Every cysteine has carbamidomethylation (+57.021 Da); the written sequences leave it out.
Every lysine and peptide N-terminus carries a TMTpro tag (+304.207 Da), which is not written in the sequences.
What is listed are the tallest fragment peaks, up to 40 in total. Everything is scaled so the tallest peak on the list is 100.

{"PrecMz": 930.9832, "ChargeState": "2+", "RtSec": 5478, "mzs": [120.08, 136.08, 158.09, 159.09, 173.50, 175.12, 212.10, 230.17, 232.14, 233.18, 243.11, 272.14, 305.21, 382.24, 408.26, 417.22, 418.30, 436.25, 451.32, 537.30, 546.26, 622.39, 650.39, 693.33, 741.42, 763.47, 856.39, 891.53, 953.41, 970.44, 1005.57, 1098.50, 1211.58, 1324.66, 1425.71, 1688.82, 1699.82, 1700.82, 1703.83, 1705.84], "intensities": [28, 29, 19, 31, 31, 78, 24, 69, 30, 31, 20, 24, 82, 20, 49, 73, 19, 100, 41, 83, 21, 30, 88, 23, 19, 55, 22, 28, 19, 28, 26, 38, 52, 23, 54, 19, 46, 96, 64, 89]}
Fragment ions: 436.25 = b1, 650.39 = b3, 537.30 = b2, 305.21 = intact tag, 175.12 = y1, 417.22 = y3, 763.47 = b4, 1425.71 = y11, 1211.58 = y9, 408.26 = a1, 1098.50 = y8, 622.39 = a3, 136.08 = Y immonium, 891.53 = b5, 120.08 = F immonium, 970.44 = y7, 1005.57 = b6, 272.14 = y2-NH3, 693.33 = y5, 1324.66 = y10, 856.39 = y6, 546.26 = y4, 243.11 = internal QN, 158.09 = y1-NH3, 953.41 = y7-NH3
Proposed peptide: MTILQNYFEQNR
Reliability: almost certain, 99%
Other possibilities: none found
Modifications: only the fixed ones
Calculated monoisotopic mass: 1859.9525 Da
Mass error: -0.3 ppm
Explained intensity: 63%
Backbone bonds with an ion: 10 of 11
Source protein: V-type proton ATPase subunit G (Atp6v1g1, B2GUV5)
Position in protein: 81-92
Species: Rattus norvegicus
Measured neutral mass: 1859.952 Da

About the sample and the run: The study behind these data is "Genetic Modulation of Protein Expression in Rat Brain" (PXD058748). Organism of origin: Rattus norvegicus. Recorded for this sample: material: whole brain. Enzymatic digestion was performed using trypsin. Acquired on Orbitrap Fusion with HCD.